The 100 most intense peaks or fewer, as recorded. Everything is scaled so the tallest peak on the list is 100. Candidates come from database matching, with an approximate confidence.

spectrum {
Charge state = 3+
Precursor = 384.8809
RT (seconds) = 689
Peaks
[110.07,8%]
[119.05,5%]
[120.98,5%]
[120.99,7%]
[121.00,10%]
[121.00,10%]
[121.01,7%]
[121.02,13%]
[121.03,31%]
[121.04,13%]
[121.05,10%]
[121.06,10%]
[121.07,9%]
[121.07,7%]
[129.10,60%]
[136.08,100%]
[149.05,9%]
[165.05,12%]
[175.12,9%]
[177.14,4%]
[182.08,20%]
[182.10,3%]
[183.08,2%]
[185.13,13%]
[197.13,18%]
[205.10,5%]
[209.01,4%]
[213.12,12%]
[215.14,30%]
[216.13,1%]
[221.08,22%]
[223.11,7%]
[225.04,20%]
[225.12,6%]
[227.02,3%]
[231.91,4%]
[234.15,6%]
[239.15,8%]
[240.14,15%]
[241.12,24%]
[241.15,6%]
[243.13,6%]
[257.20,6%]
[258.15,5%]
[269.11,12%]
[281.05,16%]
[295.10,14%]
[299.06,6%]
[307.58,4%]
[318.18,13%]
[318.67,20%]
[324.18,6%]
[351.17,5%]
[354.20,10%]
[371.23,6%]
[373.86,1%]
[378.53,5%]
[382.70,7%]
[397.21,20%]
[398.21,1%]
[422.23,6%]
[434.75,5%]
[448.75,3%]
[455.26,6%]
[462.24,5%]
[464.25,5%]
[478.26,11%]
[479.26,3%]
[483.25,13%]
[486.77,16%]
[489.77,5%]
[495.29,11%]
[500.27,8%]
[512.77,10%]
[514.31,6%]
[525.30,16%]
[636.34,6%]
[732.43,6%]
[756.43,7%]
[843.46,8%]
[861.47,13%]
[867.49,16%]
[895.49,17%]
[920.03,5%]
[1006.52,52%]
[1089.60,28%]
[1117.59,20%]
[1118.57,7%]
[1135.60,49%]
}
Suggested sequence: KELEQKKSY [secure, 99%]
Elemental formula: C51H85N13O17 | Intensity explained: 37% | Bonds covered: 8 of 8 | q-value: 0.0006 | Protein: Prefoldin subunit 1 (PFDN1, O60925) | Residues: 92-100 | Protein's organism: Homo sapiens
Assignments:
- 136.08: imm. Y
- 1006.52: y(8)-H2O
- 241.12: b(2)-NH3
- 397.21: y(3)
- 318.67: y(5)-NH3²⁺
- 182.08: y(1)
- 895.49: y(7)
- 525.30: y(4)
- 867.49: b(7)-NH3
- 240.14: b(2)-H2O
- 318.18: y(5)-H2O²⁺
- 483.25: b(4)-NH3
- 269.11: y(2)
- 512.77: y(8)²⁺
- 354.20: b(3)-NH3
- 121.07: b(2)-NH3²⁺
- 500.27: b(4)
- 382.70: y(6)-H2O²⁺
- 756.43: b(6)
- 371.23: b(3)
- 636.34: y(5)-NH3
- 258.15: b(2)
- 398.21: y(3) iso1

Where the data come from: The sample derives from Homo sapiens. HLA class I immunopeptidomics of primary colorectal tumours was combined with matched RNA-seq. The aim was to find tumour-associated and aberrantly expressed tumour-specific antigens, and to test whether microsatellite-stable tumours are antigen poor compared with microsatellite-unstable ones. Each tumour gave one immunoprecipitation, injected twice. Conditions of this sample: material: primary tumor tissue (colon); clinical group: colorectal adenocarcinoma; extract: HLA class I peptides (W6/32 immunoprecipitation). The peptides were analyzed without enzymatic digestion. Data acquired on Orbitrap Ascend.